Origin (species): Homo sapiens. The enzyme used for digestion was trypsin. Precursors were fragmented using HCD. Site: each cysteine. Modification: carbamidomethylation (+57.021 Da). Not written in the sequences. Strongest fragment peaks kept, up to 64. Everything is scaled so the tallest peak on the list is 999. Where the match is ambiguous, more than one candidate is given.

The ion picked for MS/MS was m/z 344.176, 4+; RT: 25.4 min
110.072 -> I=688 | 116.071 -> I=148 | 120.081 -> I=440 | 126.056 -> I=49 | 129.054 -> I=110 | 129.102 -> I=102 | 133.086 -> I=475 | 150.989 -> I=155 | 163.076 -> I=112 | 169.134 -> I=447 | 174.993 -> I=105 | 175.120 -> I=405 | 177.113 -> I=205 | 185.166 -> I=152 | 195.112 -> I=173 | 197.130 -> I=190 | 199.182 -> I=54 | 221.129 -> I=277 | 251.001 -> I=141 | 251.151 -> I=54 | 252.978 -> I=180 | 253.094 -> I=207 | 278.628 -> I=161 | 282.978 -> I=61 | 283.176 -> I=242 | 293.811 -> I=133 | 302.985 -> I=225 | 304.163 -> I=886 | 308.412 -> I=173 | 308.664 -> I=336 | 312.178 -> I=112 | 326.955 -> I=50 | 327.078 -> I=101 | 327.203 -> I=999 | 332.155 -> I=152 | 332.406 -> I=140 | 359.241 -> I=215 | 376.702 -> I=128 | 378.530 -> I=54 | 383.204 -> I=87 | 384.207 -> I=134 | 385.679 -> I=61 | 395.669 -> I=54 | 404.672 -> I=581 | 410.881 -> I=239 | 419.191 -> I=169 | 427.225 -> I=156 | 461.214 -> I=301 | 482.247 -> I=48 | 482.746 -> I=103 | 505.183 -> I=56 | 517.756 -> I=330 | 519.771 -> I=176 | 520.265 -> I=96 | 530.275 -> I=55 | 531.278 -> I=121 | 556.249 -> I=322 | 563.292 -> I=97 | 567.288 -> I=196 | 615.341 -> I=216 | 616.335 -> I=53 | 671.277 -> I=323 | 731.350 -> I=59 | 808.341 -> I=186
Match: (ac)-TPVLLHDHDER 99%
Modified residues: acetylation on the N-terminus; Elemental formula: C59H92N18O20; Monoisotopic mass: 1372.6735 Da; Source protein: Aminoacylase-1 (ACY1, Q03154); Neutral mass: 1372.675 Da
Marked peaks: 304.16 = y2 | 110.07 = imm(H) | 404.67 = y6^2 | 175.12 = y1 | 517.76 = y8^2 | 671.28 = y5 | 556.25 = y4 | 461.21 = y7^2 | 410.88 = y10^3 | 567.29 = y9^2 | 808.34 = y6 | 308.41 = y10^4 | 419.19 = y3 | 278.63 = y4^2 | 116.07 = a1 | 505.18 = int. HDHD | 395.67 = y6-H2O^2 | 378.53 = y9^3